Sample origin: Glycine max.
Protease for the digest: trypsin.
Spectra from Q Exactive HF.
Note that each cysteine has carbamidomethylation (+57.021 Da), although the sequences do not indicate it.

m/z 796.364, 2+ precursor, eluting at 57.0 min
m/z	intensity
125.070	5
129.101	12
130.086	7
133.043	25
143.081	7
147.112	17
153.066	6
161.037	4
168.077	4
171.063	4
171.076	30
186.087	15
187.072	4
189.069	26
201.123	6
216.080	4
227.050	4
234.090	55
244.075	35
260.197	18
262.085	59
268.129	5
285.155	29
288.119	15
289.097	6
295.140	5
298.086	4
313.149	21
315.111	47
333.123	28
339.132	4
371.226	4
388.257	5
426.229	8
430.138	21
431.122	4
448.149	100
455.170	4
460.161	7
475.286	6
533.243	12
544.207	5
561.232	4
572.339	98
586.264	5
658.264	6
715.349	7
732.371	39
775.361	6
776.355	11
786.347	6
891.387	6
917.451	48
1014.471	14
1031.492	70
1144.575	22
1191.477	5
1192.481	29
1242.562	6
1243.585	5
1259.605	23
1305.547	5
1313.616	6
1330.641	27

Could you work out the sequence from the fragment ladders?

Charge 2+ and m/z 796.364 put the neutral mass of the precursor at 1590.713 Da.

Reading from the C-terminal end, the y series starts at water plus a proton (19.018):
y1 147.112: +128.094 = K
y2 260.197: +113.085 = L/I
y3 388.257: +128.060 = Q
y4 475.286: +87.029 = S
y5 572.339: +97.053 = P
y6 732.371: +160.032 = C(+57.02)
y8 917.451: +185.080 = a gap (could be A + N, or G + Q, in either order)
y9 1031.492: +114.041 = N
y10 1144.575: +113.083 = L/I
y11 1259.605: +115.030 = D
y12 1330.641: +71.036 = A
Spacing between the final y ion and MH+: 261.08 = a gap (could be C(+57.02) + T, or M(+15.99) + N, in either order)

b ions, from the N-terminus, starting at a proton (1.007):
b2 262.085: +261.078 = a gap (could be C(+57.02) + T, or M(+15.99) + N, in either order)
b3 333.123: +71.038 = A
b4 448.149: +115.026 = D
b5 561.232: +113.083 = L/I

Reading, N- to C-terminus: <gap 261.078>ADLN<gap 185.080>CPSQLK (unresolved stretches are given as masses). L is written for L/I.

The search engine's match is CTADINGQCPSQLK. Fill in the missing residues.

261.078 Da is C[Carbamidomethyl]T, whose residues add up to 261.078.
185.080 Da is GQ, whose residues add up to 185.080.
Calculated mass 1590.713 Da; observed 1590.713 Da.

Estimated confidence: 0.99
Fragment annotation:
- y1-H2O, 129.10
- y1-NH3, 130.09
- a1, 133.04
- y1, 147.11
- int(GQ), 186.09
- int(AD), 187.07
- a2, 234.09
- b2-H2O, 244.08
- y2, 260.20
- b2, 262.09
- int(ING), 285.16
- int(TAD), 288.12
- int(QC), 289.10
- int(PSQ-H2O), 295.14
- int(PSQ), 313.15
- b3-H2O, 315.11
- b3, 333.12
- y3-NH3, 371.23
- y3, 388.26
- b4-H2O, 430.14
- b4, 448.15
- int(NGQC), 460.16
- y4, 475.29
- b5, 561.23
- y5, 572.34
- y6-NH3, 715.35
- y6, 732.37
- y8, 917.45
- y9-NH3, 1014.47
- y9, 1031.49
- y10, 1144.58
- y11, 1259.61
- y12-NH3, 1313.62
- y12, 1330.64